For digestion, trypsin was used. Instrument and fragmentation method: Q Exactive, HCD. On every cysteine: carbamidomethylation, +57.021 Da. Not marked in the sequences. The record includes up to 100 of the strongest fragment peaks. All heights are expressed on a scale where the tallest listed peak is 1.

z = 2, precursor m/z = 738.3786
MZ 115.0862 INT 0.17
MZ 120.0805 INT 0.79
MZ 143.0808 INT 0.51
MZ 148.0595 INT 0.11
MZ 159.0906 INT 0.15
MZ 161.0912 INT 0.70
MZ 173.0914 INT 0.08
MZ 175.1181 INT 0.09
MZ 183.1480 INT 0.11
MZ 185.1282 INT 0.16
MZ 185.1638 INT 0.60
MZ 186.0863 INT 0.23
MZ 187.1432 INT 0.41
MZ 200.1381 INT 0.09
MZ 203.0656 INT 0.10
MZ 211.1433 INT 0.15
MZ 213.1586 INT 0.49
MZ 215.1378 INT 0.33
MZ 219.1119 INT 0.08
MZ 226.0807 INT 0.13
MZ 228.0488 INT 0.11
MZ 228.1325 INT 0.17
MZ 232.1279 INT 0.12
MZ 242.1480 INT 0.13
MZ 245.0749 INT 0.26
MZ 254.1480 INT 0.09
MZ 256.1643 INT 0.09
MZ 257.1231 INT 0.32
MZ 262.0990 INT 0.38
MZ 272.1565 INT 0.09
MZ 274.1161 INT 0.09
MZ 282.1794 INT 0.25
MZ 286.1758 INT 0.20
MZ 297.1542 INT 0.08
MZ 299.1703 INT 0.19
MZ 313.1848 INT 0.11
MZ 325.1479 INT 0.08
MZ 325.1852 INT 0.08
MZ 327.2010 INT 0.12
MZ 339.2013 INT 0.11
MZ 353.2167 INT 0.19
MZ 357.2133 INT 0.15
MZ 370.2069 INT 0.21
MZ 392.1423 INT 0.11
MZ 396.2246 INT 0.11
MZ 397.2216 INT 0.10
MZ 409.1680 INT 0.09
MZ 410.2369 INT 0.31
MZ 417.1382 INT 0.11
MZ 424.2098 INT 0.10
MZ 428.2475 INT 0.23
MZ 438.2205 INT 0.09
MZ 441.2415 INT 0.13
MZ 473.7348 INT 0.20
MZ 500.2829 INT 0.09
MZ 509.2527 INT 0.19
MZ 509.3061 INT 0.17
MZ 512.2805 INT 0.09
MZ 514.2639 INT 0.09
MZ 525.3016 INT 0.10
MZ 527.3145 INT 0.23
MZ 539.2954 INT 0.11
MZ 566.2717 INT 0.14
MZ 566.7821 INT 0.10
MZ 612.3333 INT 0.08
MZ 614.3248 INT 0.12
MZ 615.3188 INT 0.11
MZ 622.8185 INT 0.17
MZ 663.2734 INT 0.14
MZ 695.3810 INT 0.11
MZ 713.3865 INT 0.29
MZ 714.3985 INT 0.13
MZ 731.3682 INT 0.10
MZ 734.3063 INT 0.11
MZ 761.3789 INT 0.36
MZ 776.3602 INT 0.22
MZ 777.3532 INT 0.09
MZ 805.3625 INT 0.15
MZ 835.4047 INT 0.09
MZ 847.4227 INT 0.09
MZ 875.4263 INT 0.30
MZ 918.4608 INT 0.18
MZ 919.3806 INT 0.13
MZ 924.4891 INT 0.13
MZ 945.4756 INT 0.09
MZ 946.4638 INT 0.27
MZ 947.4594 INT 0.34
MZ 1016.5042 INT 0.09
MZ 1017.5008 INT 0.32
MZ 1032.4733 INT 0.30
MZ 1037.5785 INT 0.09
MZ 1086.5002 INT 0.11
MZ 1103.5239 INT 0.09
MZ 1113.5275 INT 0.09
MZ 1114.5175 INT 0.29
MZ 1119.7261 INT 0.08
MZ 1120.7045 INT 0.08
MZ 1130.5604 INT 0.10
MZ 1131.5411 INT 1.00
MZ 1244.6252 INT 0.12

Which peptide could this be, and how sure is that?
LVN[Deamidated]WDFVAANLAAA
Confidence in the match: 90%

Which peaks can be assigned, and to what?
Imm-F 120.0805 | y2-H2O 143.0808 | Imm-W 159.0906 | y2 161.0912 | a2 185.1638 | b2 213.1586 | y3 232.1279 | internal VAA 242.1480 | internal LAA 256.1643 | internal AAN 257.1231 | internal ANL 299.1703 | y4-H2O 327.2010 | internal AANL 370.2069 | internal N[Deamidated]WD 417.1382 | b4 514.2639 | b6 776.3602 | b7 875.4263 | b8 946.4638 | b9 1017.5008 | b10-H2O 1113.5275 | b10-NH3 1114.5175 | y11-H2O 1130.5604 | b10 1131.5411 | b11 1244.6252